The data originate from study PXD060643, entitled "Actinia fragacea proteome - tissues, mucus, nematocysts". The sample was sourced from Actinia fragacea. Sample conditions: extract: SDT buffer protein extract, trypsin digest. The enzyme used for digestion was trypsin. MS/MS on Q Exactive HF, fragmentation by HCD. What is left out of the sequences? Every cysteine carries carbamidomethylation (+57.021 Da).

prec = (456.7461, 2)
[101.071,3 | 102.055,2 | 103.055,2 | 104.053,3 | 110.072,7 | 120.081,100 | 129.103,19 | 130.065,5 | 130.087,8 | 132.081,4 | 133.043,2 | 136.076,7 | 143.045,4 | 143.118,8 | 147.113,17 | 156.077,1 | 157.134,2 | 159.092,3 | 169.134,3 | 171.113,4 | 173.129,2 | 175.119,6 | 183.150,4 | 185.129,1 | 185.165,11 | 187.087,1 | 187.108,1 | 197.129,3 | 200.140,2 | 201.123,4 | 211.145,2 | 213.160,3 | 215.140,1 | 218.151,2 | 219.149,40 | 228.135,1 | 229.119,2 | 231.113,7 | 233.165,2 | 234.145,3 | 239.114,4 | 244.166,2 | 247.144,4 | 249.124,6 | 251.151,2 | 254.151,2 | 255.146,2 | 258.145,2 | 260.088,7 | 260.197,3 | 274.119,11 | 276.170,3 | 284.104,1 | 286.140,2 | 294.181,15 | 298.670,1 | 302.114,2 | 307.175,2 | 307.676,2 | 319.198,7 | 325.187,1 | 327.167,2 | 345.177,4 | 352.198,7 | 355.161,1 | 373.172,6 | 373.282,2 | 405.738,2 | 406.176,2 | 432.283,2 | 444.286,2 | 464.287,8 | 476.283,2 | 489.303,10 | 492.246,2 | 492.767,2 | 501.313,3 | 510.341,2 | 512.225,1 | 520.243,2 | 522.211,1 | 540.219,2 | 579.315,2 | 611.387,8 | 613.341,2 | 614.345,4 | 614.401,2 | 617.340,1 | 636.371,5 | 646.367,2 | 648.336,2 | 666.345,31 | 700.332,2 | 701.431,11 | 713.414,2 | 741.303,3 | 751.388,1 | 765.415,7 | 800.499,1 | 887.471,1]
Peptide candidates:
- FVSDGLFK, probability 99%
Modified residues: none | Monoisotopic mass: 911.4753 Da | Precursor error: +2.6 ppm | Explained intensity: 53% | Bond coverage: 6 of 7 | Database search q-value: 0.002 | Precursor neutral mass: 911.478 Da
Peak labels: [(147.113, "y1"), (294.181, "y2"), (464.287, "y4"), (579.315, "y5"), (666.345, "y6"), (765.415, "y7"), (247.144, "b2"), (129.103, "y1-H2O"), (130.087, "y1-NH3"), (276.170, "y2-H2O"), (648.336, "y6-H2O"), (219.149, "a2"), (143.118, "int. GL-CO"), (171.113, "int. GL"), (187.108, "int. VS"), (260.088, "int. SDG"), (286.140, "int. DGL"), (373.172, "int. SDGL"), (120.081, "imm. F")]